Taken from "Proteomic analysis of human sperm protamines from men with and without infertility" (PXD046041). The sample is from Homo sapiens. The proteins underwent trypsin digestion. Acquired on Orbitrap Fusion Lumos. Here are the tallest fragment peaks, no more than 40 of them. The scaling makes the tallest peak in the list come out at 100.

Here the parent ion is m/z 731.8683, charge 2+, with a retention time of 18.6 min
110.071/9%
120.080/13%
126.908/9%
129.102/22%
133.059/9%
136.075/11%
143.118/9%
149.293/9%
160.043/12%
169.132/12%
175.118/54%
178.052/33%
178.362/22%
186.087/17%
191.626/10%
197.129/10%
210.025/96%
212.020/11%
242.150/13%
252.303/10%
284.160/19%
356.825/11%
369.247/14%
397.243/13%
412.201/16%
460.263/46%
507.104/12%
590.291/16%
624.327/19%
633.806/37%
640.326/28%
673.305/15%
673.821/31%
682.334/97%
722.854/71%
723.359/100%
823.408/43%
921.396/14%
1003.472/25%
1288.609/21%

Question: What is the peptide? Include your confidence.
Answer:
1. VPSLQDTFDRER | 99%

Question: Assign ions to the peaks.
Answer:
  120.080 immonium F
  169.132 a2+
  175.118 y1+
  197.129 b2+
  242.150 int LQ
  284.160 b3+
  369.247 a4+
  397.243 b4+
  412.201 y6++
  460.263 y3+
  590.291 y9++
  633.806 y10++
  640.326 b6+
  673.821 y11-NH3++
  682.334 y11++
  722.854 parent-H2O++
  723.359 parent-NH3++
  823.408 y6+
  921.396 y7-NH3+
  1003.472 b9+
  1288.609 b11+

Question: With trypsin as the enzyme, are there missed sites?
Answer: The sequence shows 1: after R10.

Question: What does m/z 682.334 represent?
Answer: The signal at m/z 682.334 corresponds to y11++, namely the last 11 residues (PSLQDTFDRER), charge 2+.

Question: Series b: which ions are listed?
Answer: b2, b3, b4, b6, b9 and b11.